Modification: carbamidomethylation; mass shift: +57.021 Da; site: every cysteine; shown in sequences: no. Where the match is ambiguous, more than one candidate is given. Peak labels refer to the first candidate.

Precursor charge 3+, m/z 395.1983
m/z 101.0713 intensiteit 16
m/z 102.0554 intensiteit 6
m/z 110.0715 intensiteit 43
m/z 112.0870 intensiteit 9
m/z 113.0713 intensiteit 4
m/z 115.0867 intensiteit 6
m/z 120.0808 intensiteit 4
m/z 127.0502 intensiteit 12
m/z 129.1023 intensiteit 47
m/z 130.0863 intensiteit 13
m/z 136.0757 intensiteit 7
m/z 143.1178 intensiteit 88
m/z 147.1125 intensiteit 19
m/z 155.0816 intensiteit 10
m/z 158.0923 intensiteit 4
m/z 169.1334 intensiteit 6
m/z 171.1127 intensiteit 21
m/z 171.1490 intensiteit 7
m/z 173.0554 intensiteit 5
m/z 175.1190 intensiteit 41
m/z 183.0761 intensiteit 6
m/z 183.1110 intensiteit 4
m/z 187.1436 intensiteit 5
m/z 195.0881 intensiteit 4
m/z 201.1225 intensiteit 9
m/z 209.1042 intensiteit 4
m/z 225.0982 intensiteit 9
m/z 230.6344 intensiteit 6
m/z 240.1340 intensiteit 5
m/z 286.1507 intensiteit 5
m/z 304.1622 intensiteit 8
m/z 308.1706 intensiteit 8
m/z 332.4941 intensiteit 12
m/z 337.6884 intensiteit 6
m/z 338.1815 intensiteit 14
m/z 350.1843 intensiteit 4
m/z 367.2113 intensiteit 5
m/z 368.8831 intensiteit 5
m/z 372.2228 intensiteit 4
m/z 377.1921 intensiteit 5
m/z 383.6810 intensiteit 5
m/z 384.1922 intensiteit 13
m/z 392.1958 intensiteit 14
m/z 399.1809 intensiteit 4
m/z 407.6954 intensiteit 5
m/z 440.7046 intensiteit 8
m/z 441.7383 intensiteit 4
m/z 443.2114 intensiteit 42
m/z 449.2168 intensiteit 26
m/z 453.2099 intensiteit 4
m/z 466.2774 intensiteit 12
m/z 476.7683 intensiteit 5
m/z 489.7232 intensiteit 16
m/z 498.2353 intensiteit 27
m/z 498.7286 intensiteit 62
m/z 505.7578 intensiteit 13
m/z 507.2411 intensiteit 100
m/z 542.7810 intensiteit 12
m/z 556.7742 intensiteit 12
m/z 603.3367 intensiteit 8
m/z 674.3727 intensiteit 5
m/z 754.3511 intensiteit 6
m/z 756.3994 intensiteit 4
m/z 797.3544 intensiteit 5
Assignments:
507.24: y8++
143.12: a2
498.73: y8-NH3++
443.21: y7++
175.12: y1
498.24: y8-H2O++
449.22: b5-H2O
171.11: b2
101.07: imm. Q
556.77: y9++
112.09: imm. R-NH3
304.16: y2
230.63: y3++
102.06: imm. E
407.70: y6++
286.15: y2-H2O
797.35: y6-NH3
399.18: y6-NH3++
158.09: y1-NH3
350.18: y5-H2O++
Proposed peptides: {"AVQAD(-18.01)QERER": "45%", "AVQADQE(-18.01)RER": "40%"}
Protein match: Leucine-rich repeat-containing protein 59 (Lrrc59, Q922Q8)
Residues: 150-159
Taxon: Mus musculus

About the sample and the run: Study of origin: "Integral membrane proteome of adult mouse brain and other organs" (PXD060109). Sample species: Mus musculus. Experimental condition: genotype: wild type; material: intestine; extract: integral membrane fraction (carbonate-extracted); time: adult. Proteins were proteolysed with trypsin.